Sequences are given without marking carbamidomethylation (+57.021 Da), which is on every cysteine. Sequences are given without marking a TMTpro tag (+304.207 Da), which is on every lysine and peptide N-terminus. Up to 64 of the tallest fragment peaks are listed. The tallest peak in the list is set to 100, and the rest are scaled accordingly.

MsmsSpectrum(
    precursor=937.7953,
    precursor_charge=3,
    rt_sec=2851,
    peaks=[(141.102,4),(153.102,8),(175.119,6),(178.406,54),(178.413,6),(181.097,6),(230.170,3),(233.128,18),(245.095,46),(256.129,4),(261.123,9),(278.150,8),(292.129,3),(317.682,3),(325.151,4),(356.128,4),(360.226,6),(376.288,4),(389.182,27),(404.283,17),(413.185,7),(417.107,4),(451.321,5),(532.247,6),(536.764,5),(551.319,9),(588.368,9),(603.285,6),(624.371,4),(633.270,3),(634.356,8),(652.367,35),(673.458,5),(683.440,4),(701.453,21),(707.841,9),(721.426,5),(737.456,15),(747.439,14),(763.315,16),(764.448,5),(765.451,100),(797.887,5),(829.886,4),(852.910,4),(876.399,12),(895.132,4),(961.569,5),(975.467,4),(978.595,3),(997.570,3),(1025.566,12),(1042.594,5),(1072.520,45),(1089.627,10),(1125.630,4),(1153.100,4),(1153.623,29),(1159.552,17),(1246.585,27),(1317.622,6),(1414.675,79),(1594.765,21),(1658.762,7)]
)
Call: VM(+15.99)TIPYQPM(+15.99)PASSPVICAGGQDR (confident, 99%)
Formula: C114[13C]7H196N30[15N]2O38S3; Monoisotopic mass: 2810.3726 Da; Precursor mass error: -3.0 ppm; Explained intensity: 82%; Cleavages seen: 17 of 22; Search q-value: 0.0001; Residues whose order the peaks leave open: P5-Y6, P8-M9, G19-D22
Peak identities:
175.119 → y(1)
233.128 → internal-PY-CO
245.095 → internal-PM(+15.99)
256.129 → internal-PAS
261.123 → internal-PY
292.129 → internal-YQ
376.288 → a(1)
389.182 → internal-PYQ
404.283 → b(1)
413.185 → internal-PM(+15.99)PA
532.247 → y(5)
536.764 → y(10)++
551.319 → b(2)
588.368 → b(3)-CH4SO
603.285 → y(6)
624.371 → a(3)
633.270 → internal-PYQPM(+15.99)
634.356 → b(3)-H2O
652.367 → b(3)
701.453 → b(4)-CH4SO
707.841 → y(14)++
737.456 → a(4)
747.439 → b(4)-H2O
763.315 → y(7)
765.451 → b(4)
797.887 → y(16)-CH4SO++
829.886 → y(16)++
876.399 → y(8)
961.569 → b(6)-CH4SO
975.467 → y(9)
997.570 → a(6)
1025.566 → b(6)
1072.520 → y(10)
1089.627 → b(7)-CH4SO
1125.630 → a(7)
1153.623 → b(7)
1159.552 → y(11)
1246.585 → y(12)
1317.622 → y(13)
1414.675 → y(14)
1594.765 → y(16)-CH4SO
1658.762 → y(16)

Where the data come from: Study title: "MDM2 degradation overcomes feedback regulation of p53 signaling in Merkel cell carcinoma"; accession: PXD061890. Biological source: Homo sapiens. The proteins underwent trypsin digestion. Precursors were fragmented using HCD; instrument: Orbitrap Fusion Lumos.